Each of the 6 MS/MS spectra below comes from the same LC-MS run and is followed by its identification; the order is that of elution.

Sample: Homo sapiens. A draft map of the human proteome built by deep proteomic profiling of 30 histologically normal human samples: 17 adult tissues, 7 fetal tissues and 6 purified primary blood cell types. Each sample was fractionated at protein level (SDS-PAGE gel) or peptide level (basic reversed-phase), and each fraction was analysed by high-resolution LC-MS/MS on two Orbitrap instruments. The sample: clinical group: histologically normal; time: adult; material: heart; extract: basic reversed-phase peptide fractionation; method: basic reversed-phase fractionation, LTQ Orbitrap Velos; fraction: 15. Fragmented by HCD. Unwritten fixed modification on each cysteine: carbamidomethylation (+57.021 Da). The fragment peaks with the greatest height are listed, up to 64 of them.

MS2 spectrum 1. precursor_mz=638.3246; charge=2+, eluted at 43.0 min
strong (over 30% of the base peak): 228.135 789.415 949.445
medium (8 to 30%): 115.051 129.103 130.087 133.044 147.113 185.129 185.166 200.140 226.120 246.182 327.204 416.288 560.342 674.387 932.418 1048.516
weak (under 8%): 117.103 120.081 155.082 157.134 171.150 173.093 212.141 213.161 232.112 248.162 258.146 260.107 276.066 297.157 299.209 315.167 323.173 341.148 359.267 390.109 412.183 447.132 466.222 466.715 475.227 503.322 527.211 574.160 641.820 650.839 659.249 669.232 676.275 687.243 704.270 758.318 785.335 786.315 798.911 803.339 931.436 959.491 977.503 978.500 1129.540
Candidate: (+43.01)-ALVCDNGSGLVK
Posterior probability: 99%
Modified residues: carbamylation on the N-terminus
Elemental formula: C52H90N16O19S
Matched intensity: 75%
Fragment ions: 115.051 (b1), 129.103 (y1-H2O), 130.087 (y1-NH3), 133.044 (imm. C(cam)), 147.113 (y1), 185.166 (int. LV-CO), 200.140 (a2), 213.161 (int. LV), 228.135 (b2), 232.112 (int. VC-CO), 246.182 (y2), 258.146 (int. SGL), 260.107 (int. VC), 276.066 (int. CD), 299.209 (a3), 315.167 (int. GSGL), 327.204 (b3), 359.267 (y3), 390.109 (int. CDN), 416.288 (y4), 447.132 (int. CDNG), 466.222 (y9-H2O²⁺), 466.715 (y9-NH3²⁺), 475.227 (y9²⁺), 503.322 (y5), 560.342 (y6), 674.387 (y7), 789.415 (y8), 931.436 (y9-H2O), 932.418 (y9-NH3), 949.445 (y9), 1048.516 (y10), 1129.540 (b11)

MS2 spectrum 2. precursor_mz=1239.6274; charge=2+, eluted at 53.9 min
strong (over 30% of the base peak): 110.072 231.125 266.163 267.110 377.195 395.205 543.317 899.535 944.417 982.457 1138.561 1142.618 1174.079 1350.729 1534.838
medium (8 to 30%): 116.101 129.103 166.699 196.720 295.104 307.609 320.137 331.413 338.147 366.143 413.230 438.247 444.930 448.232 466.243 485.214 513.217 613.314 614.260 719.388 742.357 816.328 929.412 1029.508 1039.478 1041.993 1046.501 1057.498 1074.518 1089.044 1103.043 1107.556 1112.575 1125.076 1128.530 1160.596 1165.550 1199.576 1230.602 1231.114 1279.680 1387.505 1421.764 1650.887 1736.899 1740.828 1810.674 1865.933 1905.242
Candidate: KHEAFESDLAAHQDRVEQIAAI
Posterior probability: 99%
Modified residues: none
Elemental formula: C107H168N32O36
Matched intensity: 61%
Fragment ions: 110.072 (imm. H), 266.163 (b2), 267.110 (int. HE), 320.137 (int. HEA-H2O), 338.147 (int. HEA), 377.195 (b3-H2O), 395.205 (b3), 438.247 (a4), 448.232 (b4-H2O), 466.243 (b4), 485.214 (int. HEAF), 613.314 (b5), 742.357 (b6), 899.535 (y8), 944.417 (b8), 1029.508 (a9), 1046.501 (b18²⁺), 1057.498 (b9), 1103.043 (b19²⁺), 1128.530 (b10), 1138.561 (b20²⁺), 1142.618 (y10), 1174.079 (b21²⁺), 1199.576 (b11), 1231.114 (precursor-NH3²⁺), 1279.680 (y11), 1350.729 (y12), 1421.764 (y13), 1534.838 (y14), 1736.899 (y16), 1865.933 (y17)

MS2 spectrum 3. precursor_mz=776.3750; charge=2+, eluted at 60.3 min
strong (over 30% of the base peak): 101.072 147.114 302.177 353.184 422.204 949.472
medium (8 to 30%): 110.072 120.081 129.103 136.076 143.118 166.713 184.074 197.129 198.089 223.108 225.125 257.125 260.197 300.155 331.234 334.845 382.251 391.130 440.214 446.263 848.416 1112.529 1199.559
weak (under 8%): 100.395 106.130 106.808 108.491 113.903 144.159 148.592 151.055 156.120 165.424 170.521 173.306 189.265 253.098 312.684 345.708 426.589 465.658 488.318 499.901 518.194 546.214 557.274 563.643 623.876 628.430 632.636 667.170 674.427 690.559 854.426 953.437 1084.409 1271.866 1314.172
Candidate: (-17.03)-QIQSYTCEIDALK
Posterior probability: 99%
Modified residues: cyclisation to pyroglutamate on the N-terminus
Elemental formula: C67H106N16O24S
Matched intensity: 48%
Protein's organism: Homo sapiens
Fragment ions: 101.072 (imm. Q), 129.103 (y1-H2O), 136.076 (imm. Y), 147.114 (y1), 197.129 (a2), 225.125 (b2), 260.197 (y2), 300.155 (int. IDA), 331.234 (y3), 353.184 (b3), 391.130 (int. TCE), 422.204 (b4-H2O), 440.214 (b4), 446.263 (y4), 518.194 (int. CEID), 848.416 (y7), 949.472 (y8), 1112.529 (y9), 1199.559 (y10)

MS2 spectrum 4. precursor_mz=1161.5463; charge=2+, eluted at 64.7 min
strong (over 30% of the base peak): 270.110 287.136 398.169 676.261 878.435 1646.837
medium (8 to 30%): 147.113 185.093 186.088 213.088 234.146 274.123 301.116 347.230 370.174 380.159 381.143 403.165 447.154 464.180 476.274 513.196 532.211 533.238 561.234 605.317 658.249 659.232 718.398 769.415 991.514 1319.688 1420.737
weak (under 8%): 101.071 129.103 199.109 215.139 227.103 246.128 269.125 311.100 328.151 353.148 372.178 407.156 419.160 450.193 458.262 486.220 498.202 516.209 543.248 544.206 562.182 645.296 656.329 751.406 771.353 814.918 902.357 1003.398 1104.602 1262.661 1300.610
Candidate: PDGQYDPETGTGLLCIEELSK
Posterior probability: 99%
Modified residues: only the fixed ones
Elemental formula: C99H156N24O38S
Matched intensity: 83%
Protein's organism: Homo sapiens
Fragment ions: 101.071 (imm. Q), 129.103 (y1-H2O), 147.113 (y1), 185.093 (a2), 186.088 (int. GQ), 199.109 (int. PE-CO), 213.088 (b2), 227.103 (int. PE), 234.146 (y2), 246.128 (int. LC-CO), 270.110 (b3), 274.123 (int. LC), 301.116 (int. DGQ), 328.151 (int. PET), 347.230 (y3), 370.174 (a4), 372.178 (int. IEE), 380.159 (b4-H2O), 381.143 (b4-NH3), 398.169 (b4), 403.165 (int. CIE), 407.156 (int. QYD), 458.262 (y4-H2O), 464.180 (int. DGQY), 476.274 (y4), 486.220 (int. PETGT), 532.211 (int. CIEE), 533.238 (a5), 544.206 (b5-NH3), 561.234 (b5), 605.317 (y5), 658.249 (b6-H2O), 659.232 (b6-NH3), 676.261 (b6), 718.398 (y6), 814.918 (y15-H2O²⁺), 878.435 (y7), 902.357 (b8), 991.514 (y8), 1003.398 (b9), 1104.602 (y9), 1262.661 (y11), 1319.688 (y12), 1420.737 (y13), 1646.837 (y15)

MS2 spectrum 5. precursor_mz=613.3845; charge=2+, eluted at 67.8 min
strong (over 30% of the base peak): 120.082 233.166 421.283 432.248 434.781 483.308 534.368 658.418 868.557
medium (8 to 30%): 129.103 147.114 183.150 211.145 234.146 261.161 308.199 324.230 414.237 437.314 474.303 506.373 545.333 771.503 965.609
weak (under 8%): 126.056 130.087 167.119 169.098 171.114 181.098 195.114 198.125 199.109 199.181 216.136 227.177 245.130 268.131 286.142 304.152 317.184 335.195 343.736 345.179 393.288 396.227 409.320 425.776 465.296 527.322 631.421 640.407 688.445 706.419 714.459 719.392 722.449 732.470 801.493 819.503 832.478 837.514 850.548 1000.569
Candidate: LFPPLLIPTSK
Posterior probability: 99%
Modified residues: none
Elemental formula: C61H100N12O14
Matched intensity: 92%
Protein's organism: Homo sapiens
Fragment ions: 120.082 (imm. F), 129.103 (y1-H2O), 130.087 (y1-NH3), 147.114 (y1), 167.119 (int. PP-CO), 171.114 (int. PT-CO), 181.098 (int. PT-H2O), 183.150 (int. PL-CO), 195.114 (int. PP), 199.109 (int. PT), 199.181 (int. LL-CO), 211.145 (int. PL), 216.136 (y2-H2O), 227.177 (int. LL), 233.166 (a2), 234.146 (y2), 245.130 (int. FP), 261.161 (b2), 268.131 (int. PTS-H2O), 286.142 (int. PTS), 308.199 (int. PPL), 317.184 (y3-H2O), 324.230 (int. PLL), 335.195 (y3), 414.237 (y4-H2O), 421.283 (int. PPLL), 425.776 (y8-H2O²⁺), 432.248 (y4), 434.781 (y8²⁺), 437.314 (int. PLLI), 474.303 (y9-H2O²⁺), 483.308 (y9²⁺), 527.322 (y5-H2O), 534.368 (int. PPLLI), 545.333 (y5), 631.421 (int. PPLLIP), 640.407 (y6-H2O), 658.418 (y6), 771.503 (y7), 850.548 (y8-H2O), 868.557 (y8), 965.609 (y9)

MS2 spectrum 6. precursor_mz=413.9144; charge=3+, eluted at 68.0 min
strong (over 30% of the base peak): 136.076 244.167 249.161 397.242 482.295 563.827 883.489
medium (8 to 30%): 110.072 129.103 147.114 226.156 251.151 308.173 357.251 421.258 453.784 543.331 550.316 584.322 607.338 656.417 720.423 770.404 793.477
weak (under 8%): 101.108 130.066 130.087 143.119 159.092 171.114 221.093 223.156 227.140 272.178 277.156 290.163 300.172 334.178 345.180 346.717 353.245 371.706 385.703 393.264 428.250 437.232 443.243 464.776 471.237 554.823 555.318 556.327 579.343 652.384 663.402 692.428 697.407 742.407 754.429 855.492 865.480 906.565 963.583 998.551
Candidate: LYGLHLWLPK
Posterior probability: 99%
Modified residues: none
Elemental formula: C63H94N14O12
Matched intensity: 87%
Protein's organism: Homo sapiens
Fragment ions: 101.108 (imm. K), 110.072 (imm. H), 129.103 (y1-H2O), 130.087 (y1-NH3), 136.076 (imm. Y), 143.119 (int. GL-CO), 147.114 (y1), 159.092 (imm. W), 171.114 (int. GL), 221.093 (int. YG), 223.156 (int. LH-CO), 226.156 (y2-H2O), 227.140 (y2-NH3), 244.167 (y2), 249.161 (a2), 251.151 (int. LH), 272.178 (int. LW-CO), 277.156 (b2), 300.172 (int. LW), 308.173 (int. GLH), 334.178 (b3), 357.251 (y3), 397.242 (y6²⁺), 421.258 (int. GLHL), 437.232 (int. HLW), 453.784 (y7²⁺), 471.237 (int. YGLH), 482.295 (y8²⁺), 543.331 (y4), 550.316 (int. LHLW), 555.318 (y9-NH3²⁺), 556.327 (a5), 563.827 (y9²⁺), 584.322 (b5), 656.417 (y5), 697.407 (b6), 793.477 (y6), 855.492 (a7), 865.480 (b7-H2O), 883.489 (b7), 906.565 (y7), 963.583 (y8)